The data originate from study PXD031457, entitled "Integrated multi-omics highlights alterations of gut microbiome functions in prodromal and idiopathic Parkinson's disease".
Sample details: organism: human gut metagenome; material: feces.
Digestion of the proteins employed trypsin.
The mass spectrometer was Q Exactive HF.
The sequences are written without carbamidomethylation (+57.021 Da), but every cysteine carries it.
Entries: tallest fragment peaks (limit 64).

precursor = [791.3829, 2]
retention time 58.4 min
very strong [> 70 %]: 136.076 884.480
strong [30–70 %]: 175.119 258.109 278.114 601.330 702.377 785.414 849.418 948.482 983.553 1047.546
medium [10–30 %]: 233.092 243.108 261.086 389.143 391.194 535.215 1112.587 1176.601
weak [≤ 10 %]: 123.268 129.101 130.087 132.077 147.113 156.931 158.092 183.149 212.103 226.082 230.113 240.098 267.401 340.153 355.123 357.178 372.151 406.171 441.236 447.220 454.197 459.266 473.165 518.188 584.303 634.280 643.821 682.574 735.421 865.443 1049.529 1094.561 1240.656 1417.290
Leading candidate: YNQEVVM[+15.9949]TPITDR (0.99)
PTMs: oxidation on M7; Elemental formula: C67H108N18O24S; Calculated mass: 1580.7505 Da; Error: +0.5 ppm; Explained intensity: 84%; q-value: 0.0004; Order not fixed by the main ion series: Y1-N2, P9-I10, T11-D12
Assignments: imm. Y at 136.076; y1-NH3 at 158.092; y1 at 175.119; internal QE-CO at 230.113; internal QE-H2O at 240.098; internal NQ at 243.108; internal QE at 258.109; b2-NH3 at 261.086; b2 at 278.114; internal QEV at 357.178; internal NQE at 372.151; b3-NH3 at 389.143; y3 at 391.194; b3 at 406.171; b4-NH3 at 518.188; b4 at 535.215; y5-NH3 at 584.303; y5 at 601.330; b5 at 634.280; y11-H2O++ at 643.821; y6 at 702.377; y7-CH4SO at 785.414; y7 at 849.418; y8-CH4SO at 884.480; y8 at 948.482; y9-CH4SO at 983.553; y9 at 1047.546; y10-CH4SO at 1112.587; y10 at 1176.601; y11-CH4SO at 1240.656